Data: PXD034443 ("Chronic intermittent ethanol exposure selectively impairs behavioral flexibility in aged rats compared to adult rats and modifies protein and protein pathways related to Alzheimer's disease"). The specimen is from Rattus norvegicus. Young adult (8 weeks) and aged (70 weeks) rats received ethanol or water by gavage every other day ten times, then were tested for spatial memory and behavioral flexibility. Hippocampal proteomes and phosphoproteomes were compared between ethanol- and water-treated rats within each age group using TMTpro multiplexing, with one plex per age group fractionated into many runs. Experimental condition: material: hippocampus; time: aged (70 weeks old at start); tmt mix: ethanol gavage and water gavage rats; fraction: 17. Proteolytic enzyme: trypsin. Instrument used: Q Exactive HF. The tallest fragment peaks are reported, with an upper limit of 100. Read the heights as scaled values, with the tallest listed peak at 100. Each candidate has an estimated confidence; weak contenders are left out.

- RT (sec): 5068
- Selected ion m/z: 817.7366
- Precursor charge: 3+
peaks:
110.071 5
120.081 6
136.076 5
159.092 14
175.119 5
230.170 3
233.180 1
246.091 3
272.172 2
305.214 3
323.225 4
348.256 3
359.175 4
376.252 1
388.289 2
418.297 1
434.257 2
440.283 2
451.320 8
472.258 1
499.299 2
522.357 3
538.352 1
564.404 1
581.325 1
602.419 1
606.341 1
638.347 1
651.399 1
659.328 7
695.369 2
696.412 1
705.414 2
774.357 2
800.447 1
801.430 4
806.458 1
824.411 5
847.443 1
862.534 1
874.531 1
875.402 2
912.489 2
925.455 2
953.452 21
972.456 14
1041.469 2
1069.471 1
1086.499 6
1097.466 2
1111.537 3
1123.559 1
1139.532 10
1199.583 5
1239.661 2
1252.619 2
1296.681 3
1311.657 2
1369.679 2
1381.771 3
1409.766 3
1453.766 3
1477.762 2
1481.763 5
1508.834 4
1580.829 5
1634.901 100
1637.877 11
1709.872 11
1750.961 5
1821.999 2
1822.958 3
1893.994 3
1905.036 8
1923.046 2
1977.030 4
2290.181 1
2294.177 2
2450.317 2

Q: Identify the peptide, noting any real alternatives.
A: {"(+304.21)-EFGGEEWILNPTDC(+57.02)PVQR": "near certain"}

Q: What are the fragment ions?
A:
- y1, 175.12
- y4, 499.30
- y5, 659.33
- y6, 774.36
- y7, 875.40
- y8, 972.46
- y9, 1086.50
- y10, 1199.58
- b1, 434.26
- b2, 581.33
- b3, 638.35
- b4, 695.37
- b5, 824.41
- b6, 953.45
- b7, 1139.53
- b8, 1252.62
- y9-NH3, 1069.47
- a6, 925.46
- a7, 1111.54
- immonium F, 120.08
- immonium W, 159.09
- intact tag, 305.21

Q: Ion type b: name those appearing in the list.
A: b1, b2, b3, b4, b5, b6, b7 and b8.